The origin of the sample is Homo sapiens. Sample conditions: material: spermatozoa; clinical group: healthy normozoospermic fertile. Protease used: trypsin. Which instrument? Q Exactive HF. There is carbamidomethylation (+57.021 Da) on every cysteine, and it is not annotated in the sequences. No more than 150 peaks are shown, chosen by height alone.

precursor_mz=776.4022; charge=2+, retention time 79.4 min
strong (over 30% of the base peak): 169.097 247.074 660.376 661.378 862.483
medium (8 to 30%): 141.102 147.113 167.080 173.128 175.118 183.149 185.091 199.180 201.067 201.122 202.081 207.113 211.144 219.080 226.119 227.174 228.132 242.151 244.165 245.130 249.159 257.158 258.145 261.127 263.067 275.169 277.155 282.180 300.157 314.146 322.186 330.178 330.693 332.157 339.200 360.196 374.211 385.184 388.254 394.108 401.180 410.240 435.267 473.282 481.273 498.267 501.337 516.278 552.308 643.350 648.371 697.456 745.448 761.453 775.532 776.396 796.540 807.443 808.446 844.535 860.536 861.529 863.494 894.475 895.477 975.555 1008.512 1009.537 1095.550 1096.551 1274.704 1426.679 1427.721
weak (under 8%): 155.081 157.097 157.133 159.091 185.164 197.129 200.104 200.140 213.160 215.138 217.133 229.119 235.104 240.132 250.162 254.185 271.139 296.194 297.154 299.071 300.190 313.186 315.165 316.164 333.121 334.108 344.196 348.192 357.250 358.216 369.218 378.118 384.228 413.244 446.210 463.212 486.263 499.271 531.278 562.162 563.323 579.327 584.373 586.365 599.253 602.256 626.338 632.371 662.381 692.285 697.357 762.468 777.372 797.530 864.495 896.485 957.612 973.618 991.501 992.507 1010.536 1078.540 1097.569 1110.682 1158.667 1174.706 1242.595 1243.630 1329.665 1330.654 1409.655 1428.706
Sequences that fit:
#1 MDMSNIVLM(+15.99)LIQK (98%)
Elemental formula: C66H118N16O20S3
Calculated monoisotopic mass: 1550.7870 Da
Share of listed intensity explained: 17%
Cleavages seen: 10 of 12
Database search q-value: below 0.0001
Organism: Homo sapiens
Interpreted peaks: y1 (147.113) | a2 (219.080) | b2 (247.074) | y2-H2O (257.158) | y2-NH3 (258.145) | y2 (275.169) | b3 (378.118) | y3 (388.254) | y4 (501.337) | b5-NH3 (562.162) | y10-NH3²⁺ (579.327) | y5-CH4SO (584.373) | y5 (648.371) | y6-CH4SO (697.456) | y6 (761.453) | p²⁺ (776.396) | y7 (860.536) | y8 (973.618) | y10-CH4SO (1110.682)